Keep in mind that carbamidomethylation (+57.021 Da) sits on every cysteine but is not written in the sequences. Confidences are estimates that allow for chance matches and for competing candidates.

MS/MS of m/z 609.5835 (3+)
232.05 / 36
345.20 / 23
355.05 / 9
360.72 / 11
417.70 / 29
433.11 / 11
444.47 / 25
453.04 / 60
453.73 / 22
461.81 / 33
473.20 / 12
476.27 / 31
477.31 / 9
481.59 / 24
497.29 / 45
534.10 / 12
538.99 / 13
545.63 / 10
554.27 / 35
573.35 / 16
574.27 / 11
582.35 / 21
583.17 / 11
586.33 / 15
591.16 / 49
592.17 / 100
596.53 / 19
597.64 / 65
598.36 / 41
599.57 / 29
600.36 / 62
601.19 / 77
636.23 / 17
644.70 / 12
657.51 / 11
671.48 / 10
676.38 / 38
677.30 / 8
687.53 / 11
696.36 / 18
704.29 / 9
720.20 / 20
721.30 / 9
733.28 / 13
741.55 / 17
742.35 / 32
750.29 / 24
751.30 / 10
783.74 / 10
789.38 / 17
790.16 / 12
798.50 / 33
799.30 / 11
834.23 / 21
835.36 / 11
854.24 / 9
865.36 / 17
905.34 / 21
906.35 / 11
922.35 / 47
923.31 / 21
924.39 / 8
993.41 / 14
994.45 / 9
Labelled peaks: 453.04 [b8(2+)], 922.35 [y8], 497.29 [y9(2+)], 676.38 [b12(2+)], 232.05 [y2], 554.27 [y10(2+)], 798.50 [b14(2+)], 461.81 [y8(2+)], 476.27 [y4], 481.59 [b9(2+)], 750.29 [y6], 345.20 [y3], 905.34 [b8], 834.23 [b7], 923.31 [y8 iso1], 720.20 [b6], 789.38 [b14-H2O(2+)], 741.55 [y13(2+) or b13(2+)], 865.36 [y7], 636.23 [y5], 993.41 [y9], 534.10 [b5], 433.11 [b4], 835.36 [b7 iso1], 906.35 [b8 iso1], 751.30 [y6 iso1], 477.31 [y4 iso1], 721.30 [b6 iso1], 994.45 [y9 iso1]
Potential peptides:
1) QCGSTWNAGDNCMLGR [99%]
Mods: only the fixed ones | Formula: C71H111N25O26S3 | Precursor mass error: -0.4 ppm | Matched intensity: 45% | Bonds covered: 11 of 15 | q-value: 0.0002 | Stretches of unproven order: Q1-S4, G15-R16

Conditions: This one is from Chlamydomonas reinhardtii. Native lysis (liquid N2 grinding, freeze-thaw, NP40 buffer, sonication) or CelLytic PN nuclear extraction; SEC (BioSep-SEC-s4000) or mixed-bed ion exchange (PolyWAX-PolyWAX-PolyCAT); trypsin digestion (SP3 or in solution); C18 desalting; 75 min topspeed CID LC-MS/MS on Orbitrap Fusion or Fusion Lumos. Recorded for this sample: run type: fraction series; strain: UTEX 2337 (cell wall-less); material: whole cells; extract: nuclear extract (CelLytic PN kit); method: size exclusion fractionation (BioSep-SEC-s4000), Orbitrap Fusion; fraction: 14. The protease here was trypsin. Fragment tolerance: 0.5 m/z.